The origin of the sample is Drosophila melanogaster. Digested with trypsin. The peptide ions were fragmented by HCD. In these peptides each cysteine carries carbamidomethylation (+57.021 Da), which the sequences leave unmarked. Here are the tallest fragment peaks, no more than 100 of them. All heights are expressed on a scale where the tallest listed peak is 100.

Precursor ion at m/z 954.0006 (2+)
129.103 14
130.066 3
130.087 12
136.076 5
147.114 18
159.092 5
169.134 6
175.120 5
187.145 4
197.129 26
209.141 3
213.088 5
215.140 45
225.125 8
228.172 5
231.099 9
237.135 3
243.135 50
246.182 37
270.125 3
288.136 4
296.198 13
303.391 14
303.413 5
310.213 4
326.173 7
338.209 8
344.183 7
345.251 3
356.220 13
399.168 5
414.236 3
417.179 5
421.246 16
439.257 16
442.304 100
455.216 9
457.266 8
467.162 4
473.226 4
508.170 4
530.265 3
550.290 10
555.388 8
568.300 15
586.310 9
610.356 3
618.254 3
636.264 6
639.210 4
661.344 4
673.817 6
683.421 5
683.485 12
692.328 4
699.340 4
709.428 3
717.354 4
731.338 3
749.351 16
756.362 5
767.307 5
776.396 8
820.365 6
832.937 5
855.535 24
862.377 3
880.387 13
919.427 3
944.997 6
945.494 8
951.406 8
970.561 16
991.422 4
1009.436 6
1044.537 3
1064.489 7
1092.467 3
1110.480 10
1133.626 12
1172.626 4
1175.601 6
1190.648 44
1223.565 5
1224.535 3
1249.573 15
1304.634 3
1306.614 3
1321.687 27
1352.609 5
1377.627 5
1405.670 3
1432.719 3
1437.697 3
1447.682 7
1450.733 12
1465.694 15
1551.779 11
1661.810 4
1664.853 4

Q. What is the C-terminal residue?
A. The residue is lysine (K).

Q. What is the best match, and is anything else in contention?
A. ELLTEMGYDGDKIPVVK
Assignment confidence: almost certain, 99%

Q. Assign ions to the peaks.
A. 129.103 -> y1-H2O+, 130.087 -> y1-NH3+, 136.076 -> imm. Y, 147.114 -> y1+, 169.134 -> int. PV-CO, 197.129 -> int. PV, 213.088 -> int. TE-H2O, 215.140 -> a2+, 225.125 -> b2-H2O+, 228.172 -> y2-H2O+, 231.099 -> int. TE, 243.135 -> b2+, 246.182 -> y2+, 296.198 -> int. PVV, 310.213 -> int. IPV, 326.173 -> int. LTE-H2O, 338.209 -> b3-H2O+, 344.183 -> int. LTE, 345.251 -> y3+, 356.220 -> b3+, 414.236 -> int. GDKI, 439.257 -> b4-H2O+, 442.304 -> y4+, 457.266 -> b4+, 467.162 -> int. MGYD, 555.388 -> y5+, 568.300 -> b5-H2O+, 586.310 -> b5+, 661.344 -> y12++, 683.485 -> y6+, 699.340 -> b6-H2O+, 717.354 -> b6+, 756.362 -> b7-H2O+, 776.396 -> y14++, 832.937 -> y15++, 855.535 -> y8+, 919.427 -> b8-H2O+, 944.997 -> precursor-H2O++, 945.494 -> precursor-NH3++, 970.561 -> y9+, 1133.626 -> y10+, 1172.626 -> y11-H2O+, 1190.648 -> y11+, 1321.687 -> y12+, 1352.609 -> b12+, 1432.719 -> y13-H2O+, 1437.697 -> a13+, 1447.682 -> b13-H2O+, 1450.733 -> y13+, 1465.694 -> b13+, 1551.779 -> y14+, 1661.810 -> b15+, 1664.853 -> y15+